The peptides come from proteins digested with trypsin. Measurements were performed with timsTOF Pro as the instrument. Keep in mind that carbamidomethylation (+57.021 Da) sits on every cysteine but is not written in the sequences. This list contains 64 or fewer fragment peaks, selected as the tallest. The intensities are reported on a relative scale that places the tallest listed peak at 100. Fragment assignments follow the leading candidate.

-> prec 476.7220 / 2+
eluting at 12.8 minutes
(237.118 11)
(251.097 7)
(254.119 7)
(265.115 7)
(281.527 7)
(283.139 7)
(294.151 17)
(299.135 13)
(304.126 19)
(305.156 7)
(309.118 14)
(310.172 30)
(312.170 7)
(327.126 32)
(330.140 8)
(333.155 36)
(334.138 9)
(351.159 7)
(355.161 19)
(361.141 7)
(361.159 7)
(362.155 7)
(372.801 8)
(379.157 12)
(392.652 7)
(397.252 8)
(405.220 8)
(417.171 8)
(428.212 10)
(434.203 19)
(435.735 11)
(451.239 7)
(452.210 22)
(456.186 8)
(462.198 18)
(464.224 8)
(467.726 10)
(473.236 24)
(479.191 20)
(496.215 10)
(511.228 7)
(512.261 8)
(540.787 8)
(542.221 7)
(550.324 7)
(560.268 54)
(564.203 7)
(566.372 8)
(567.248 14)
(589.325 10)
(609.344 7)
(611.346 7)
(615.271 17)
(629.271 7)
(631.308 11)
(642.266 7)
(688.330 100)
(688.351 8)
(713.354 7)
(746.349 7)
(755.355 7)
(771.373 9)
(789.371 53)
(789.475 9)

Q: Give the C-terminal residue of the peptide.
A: K (lysine).

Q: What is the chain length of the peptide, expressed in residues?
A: Length: 8 residues.

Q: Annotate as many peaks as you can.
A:
310.172 → y2 +YK
473.236 → y3 +Y
560.268 → y4 +S
631.308 → y5 +A
688.330 → y6 +G
789.371 → y7 +T
265.115 → b2 +YT
771.373 → y7-H2O
304.126 → b3-H2O
462.198 → b5-H2O
237.118 → a2
467.726 → prec-H2O++
379.157 → internal GASY

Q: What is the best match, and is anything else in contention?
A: YTGASYYK
Match probability: 0.99

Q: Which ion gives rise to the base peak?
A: Peak at m/z 688.330, assigned y6: the last 6 residues (GASYYK), charge 1+.